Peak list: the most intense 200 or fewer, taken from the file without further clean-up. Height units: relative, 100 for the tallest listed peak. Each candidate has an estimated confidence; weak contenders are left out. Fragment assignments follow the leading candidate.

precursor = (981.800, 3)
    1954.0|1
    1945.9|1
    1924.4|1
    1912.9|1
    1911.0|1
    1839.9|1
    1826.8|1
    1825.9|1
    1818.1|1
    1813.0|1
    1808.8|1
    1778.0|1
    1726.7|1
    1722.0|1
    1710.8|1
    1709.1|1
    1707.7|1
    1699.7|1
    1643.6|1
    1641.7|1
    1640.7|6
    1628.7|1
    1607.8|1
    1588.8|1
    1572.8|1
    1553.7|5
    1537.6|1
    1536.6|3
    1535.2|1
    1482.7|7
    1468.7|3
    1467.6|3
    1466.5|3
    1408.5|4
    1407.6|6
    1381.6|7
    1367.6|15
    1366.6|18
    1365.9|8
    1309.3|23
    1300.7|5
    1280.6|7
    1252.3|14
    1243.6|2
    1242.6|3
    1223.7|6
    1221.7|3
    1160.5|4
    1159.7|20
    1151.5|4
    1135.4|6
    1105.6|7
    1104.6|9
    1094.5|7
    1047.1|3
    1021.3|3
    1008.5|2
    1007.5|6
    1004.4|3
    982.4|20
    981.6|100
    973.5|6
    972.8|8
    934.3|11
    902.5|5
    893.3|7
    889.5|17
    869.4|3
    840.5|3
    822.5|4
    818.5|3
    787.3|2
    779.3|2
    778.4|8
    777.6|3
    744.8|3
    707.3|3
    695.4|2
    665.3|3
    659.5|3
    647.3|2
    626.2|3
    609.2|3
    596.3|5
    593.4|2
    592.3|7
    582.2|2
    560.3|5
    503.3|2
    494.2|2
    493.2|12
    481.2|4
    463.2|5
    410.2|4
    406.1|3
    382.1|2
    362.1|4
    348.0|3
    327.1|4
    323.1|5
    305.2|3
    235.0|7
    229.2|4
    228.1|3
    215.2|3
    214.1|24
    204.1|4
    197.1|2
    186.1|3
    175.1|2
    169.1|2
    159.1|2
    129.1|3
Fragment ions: 129.1 is y1-H2O, 159.1 is imm. W, 197.1 is b2-NH3, 204.1 is y2, 214.1 is b2, 327.1 is b3, 406.1 is y4, 481.2 is b5-NH3, 493.2 is y5, 494.2 is y5 isotope, 592.3 is y6, 593.4 is y6 isotope, 609.2 is b7-NH3, 626.2 is b7, 707.3 is y7, 778.4 is y8, 779.3 is y8 isotope, 893.3 is y9, 1004.4 is y10-NH3, 1007.5 is b10, 1008.5 is b10 isotope, 1021.3 is y10, 1047.1 is y19 2+, 1135.4 is y11, 1159.7 is y21 2+, 1221.7 is b12, 1223.7 is y23 2+, 1252.3 is y24 2+, 1309.3 is y25 2+, 1365.9 is y26 2+, 1407.6 is y14, 1408.5 is y14 isotope, 1536.6 is y15, 1537.6 is y15 isotope, 1808.8 is b17
Candidates, best first:
1. VNINGGAPQRITWEGSQNQDADVSSDGK: high
Modified residues: none; Formula: C121H191N39O47; Calculated mass: 2942.3755 Da; Explained intensity: 34%; Backbone bonds with an ion: 19 of 27; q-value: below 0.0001; Stretches of unproven order: V1-N2, G6-A7, P8-Q9, I11-T12, G15-Q17, S25-D26, G27-K28

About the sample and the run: The digestion used trypsin. Spectra were recorded on Orbitrap Fusion using HCD fragmentation. MS2 resolution: low (0.5 m/z tolerance).